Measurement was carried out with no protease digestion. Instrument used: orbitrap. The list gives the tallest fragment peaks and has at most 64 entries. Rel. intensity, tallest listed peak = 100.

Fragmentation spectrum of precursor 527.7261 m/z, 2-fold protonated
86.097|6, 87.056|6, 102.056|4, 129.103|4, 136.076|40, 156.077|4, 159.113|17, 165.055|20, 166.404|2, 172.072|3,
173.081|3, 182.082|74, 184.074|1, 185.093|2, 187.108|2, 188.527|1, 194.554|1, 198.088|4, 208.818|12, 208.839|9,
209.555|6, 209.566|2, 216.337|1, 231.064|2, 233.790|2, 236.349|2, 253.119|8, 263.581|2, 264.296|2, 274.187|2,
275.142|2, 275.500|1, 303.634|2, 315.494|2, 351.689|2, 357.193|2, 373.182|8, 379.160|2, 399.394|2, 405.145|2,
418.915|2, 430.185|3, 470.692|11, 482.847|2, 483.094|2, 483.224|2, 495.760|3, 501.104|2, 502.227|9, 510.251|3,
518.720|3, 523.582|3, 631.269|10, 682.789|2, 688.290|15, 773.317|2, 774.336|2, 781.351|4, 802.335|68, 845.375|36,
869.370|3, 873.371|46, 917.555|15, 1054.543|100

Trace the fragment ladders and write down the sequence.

The 2+ precursor ion, m/z 527.7261, has neutral mass 1053.438 Da.

From the N-terminus, the b series, with one proton (1.007) as its origin:
b(n) 373.182: +372.175 = tentatively W + W
b(n) 502.227: +129.045 = E
b(n) 631.269: +129.042 = E
b(n) 688.290: +57.021 = G
b(n) 802.335: +114.045 = N
b(n) 873.371: +71.036 = A
What is left from the last b ion to MH+ less water: 163.06 = Y

Partial sequence: {372.175}EEGNAY.

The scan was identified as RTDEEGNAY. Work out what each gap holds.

372.175 = RTD (calculated 372.176)
Total: 1053.436 Da calculated, 1053.438 Da from the precursor.

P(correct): 99%
Peak annotations: y1 (182.082); y2 (253.119); b3 (373.182); b4 (502.227); b5 (631.269); b6 (688.290); b7 (802.335); b8 (873.371); a7 (774.336); a8 (845.375); precursor-H2O²⁺ (518.720); internal GN (172.072); immonium N (87.056); immonium E (102.056); immonium Y (136.076)